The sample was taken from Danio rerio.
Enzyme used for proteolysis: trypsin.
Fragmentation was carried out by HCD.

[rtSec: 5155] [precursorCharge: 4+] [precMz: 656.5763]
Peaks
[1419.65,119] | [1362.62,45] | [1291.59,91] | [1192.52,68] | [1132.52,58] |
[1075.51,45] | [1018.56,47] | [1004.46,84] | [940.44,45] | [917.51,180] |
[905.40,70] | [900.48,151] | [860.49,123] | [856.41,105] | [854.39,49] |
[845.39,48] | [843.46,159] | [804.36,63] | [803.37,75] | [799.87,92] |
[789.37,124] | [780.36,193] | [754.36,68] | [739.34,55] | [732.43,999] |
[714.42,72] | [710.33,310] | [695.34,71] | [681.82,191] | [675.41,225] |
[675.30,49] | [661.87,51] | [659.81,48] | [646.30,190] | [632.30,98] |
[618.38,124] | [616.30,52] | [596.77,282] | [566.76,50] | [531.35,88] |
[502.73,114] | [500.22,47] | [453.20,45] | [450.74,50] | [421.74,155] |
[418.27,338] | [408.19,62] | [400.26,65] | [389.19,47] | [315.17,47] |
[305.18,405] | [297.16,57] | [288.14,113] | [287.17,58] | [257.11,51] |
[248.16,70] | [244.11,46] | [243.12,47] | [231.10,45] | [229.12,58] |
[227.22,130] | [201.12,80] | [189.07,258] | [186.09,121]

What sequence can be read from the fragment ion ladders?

Precursor m/z 656.5763, charge 4+, neutral mass 2622.276 Da.

Take water plus a proton (19.018) as the start and read the y series from the C-terminus:
y2 248.16: +229.14 = a gap, perhaps K + T
y3 305.18: +57.02 = G
y4 418.27: +113.09 = L/I
y5 531.35: +113.08 = L/I
y6 618.38: +87.03 = S
y7 675.41: +57.03 = G
y8 732.43: +57.02 = G
y9 860.49: +128.06 = Q
y10 917.51: +57.02 = G
y11 1018.56: +101.05 = T
Going from the last y ion to the whole peptide (MH+): 1604.72 = a stretch that the mass alone does not identify

b fragments, read from the N-terminus, starting with one proton (1.007):
b2 189.07: +188.06 = a gap, perhaps G + M, or S + T
b3 288.14: +99.07 = V
b4 389.19: +101.05 = T
b(n) 754.36: +365.17 = a stretch that the mass alone does not identify
b(n) 940.44: +186.08 = W
b(n) 1192.52: +252.08 = a gap, perhaps D + H
b(n) 1291.59: +99.07 = V
b(n) 1362.62: +71.03 = A
b(n) 1419.65: +57.03 = G

Between the cleavages of b 1419.65 and y 1018.56, by the precursor mass: 186.08 = W

Partial sequence: <gap 188.06>VT<gap 365.17>W<gap 252.08>VAGWTGQGGSLLG<gap 229.14>. I and L are not distinguished.

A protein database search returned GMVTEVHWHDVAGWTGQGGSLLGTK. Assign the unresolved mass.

GM accounts for the 188.06 gap (calc. 188.062).
EVH accounts for the 365.17 gap (calc. 365.170).
HD accounts for the 252.08 gap (calc. 252.086).
TK accounts for the 229.14 gap (calc. 229.143).
The peptide's calculated mass is 2622.265 Da.

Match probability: 0.99
Annotation: 732.43 y8, 305.18 y3, 418.27 y4, 710.33 b13²⁺, 596.77 b10²⁺, 189.07 b2, 675.41 y7, 681.82 b12²⁺, 646.30 b11²⁺, 917.51 y10, 843.46 y9-NH3, 421.74 y9-H2O²⁺, 900.48 y10-NH3, 618.38 y6, 860.49 y9, 186.09 int. GQ, 1419.65 b13, 288.14 b3, 1291.59 b11, 531.35 y5, 201.12 y4-NH3²⁺, 803.37 b14²⁺, 714.42 y8-H2O, 248.16 y2, 754.36 b7, 1192.52 b10, 400.26 y4-H2O, 229.12 int. EV, 287.17 y3-H2O, 450.74 y10-NH3²⁺, 500.22 b5-H2O, 389.19 b4, 1018.56 y11, 315.17 int. GGSL, 244.11 int. GW, 1362.62 b12, 231.10 int. TE, 940.44 b8